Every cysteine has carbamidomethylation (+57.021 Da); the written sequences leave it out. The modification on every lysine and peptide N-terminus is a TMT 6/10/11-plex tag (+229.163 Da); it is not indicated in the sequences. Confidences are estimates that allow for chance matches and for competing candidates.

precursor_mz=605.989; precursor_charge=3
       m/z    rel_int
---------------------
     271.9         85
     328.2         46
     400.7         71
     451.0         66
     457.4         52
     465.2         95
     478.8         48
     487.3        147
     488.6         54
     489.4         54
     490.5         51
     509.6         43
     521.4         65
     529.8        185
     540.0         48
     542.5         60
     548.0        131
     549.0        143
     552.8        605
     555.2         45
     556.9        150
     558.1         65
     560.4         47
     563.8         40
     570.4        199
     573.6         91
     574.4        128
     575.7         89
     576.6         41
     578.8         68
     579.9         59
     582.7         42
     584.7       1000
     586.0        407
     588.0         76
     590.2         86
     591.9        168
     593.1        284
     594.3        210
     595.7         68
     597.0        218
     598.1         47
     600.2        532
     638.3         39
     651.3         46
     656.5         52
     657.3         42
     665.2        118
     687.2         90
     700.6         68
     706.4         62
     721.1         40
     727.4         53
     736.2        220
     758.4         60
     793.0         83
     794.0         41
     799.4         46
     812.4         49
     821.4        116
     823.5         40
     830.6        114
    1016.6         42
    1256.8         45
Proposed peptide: RREEEEAAEAALGR
Chance of being right: 99%
Close rivals: none
Mods: only the fixed ones; Elemental formula: C71[13C]4H127N24[15N]O27; Intensity explained: 29%; Bonds covered: 10 of 13; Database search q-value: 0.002; Protein match: Dynein heavy chain 6 (PAPYR_5075, A0ABQ8UIG7); Species: Paratrimastix pyriformis; Precursor neutral mass: 1814.945 Da
Assignments:
487.3,y5
687.2,y7
758.4,y8
1016.6,y10
573.6,y11^2+
271.9,b2^2+
465.2,b5^2+
529.8,b6^2+
665.2,b9^2+
736.2,b11^2+
793.0,b12^2+
821.4,b13^2+
548.0,b13^3+
328.2,y3-NH3
591.9,b8-H2O^2+
600.2,precursor-H2O^3+

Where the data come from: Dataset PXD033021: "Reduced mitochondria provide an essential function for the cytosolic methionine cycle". Sample: Paratrimastix pyriformis. Experimental condition: material: cells; tmt channels: differential centrifugation subcellular fractions (LOPIT). Peptides were produced with trypsin as the protease. Tandem mass spectra were obtained on Orbitrap Fusion by means of CID fragmentation. Fragment masses are of low resolution, good to about 0.5 m/z.